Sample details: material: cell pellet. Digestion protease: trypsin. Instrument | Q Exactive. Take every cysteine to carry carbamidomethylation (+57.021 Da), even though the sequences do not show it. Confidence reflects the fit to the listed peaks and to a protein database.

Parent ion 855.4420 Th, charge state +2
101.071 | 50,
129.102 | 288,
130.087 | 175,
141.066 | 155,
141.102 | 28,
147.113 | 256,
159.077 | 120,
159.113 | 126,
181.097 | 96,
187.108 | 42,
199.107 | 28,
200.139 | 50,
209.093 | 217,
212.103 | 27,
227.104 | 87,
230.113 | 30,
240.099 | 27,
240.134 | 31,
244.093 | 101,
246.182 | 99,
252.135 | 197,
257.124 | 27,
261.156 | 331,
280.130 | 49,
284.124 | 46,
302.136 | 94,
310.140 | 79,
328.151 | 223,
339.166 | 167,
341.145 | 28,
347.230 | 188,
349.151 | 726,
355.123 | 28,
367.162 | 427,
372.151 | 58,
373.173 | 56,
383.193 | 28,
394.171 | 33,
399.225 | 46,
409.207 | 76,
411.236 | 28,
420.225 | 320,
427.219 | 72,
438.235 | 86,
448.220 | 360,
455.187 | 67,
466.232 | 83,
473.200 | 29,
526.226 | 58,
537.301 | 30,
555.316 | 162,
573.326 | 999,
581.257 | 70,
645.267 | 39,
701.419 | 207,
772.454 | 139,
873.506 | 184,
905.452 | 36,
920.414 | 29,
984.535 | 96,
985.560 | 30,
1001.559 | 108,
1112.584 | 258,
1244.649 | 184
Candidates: {"[Gln->pyro-Glu]-QPASVDQQTAKPETVK": "firm, 99%"}
Monoisotopic mass: 1708.8632 Da | Mass error: +3.7 ppm | Protein: Probable endolytic peptidoglycan transglycosylase RlpA (rlpA, A0AA87NSI9)
Assigned peaks: 101.071 is immonium Q, 129.102 is y1-H2O, 130.087 is y1-NH3, 141.066 is int. AS-H2O, 147.113 is y1, 159.077 is int. AS, 159.113 is int. SV-CO, 181.097 is a2, 187.108 is int. SV, 199.107 is int. PE-CO, 200.139 is int. AK, 209.093 is b2, 212.103 is int. QT-H2O, 227.104 is int. PE, 230.113 is int. QT, 244.093 is int. DQ, 246.182 is y2, 252.135 is a3, 257.124 is int. QQ, 280.130 is b3, 284.124 is int. SVD-H2O, 302.136 is int. SVD, 310.140 is int. PET-H2O, 328.151 is int. PET, 339.166 is a4, 347.230 is y3, 349.151 is b4-H2O, 367.162 is b4, 372.151 is int. DQQ, 373.173 is int. ASVD, 427.219 is int. PETV, 438.235 is a5, 448.220 is b5-H2O, 466.232 is b5, 473.200 is int. DQQT, 555.316 is y5-H2O, 573.326 is y5, 581.257 is b6, 701.419 is y6, 772.454 is y7, 873.506 is y8, 920.414 is b9-H2O, 984.535 is y9-NH3, 1001.559 is y9, 1244.649 is y11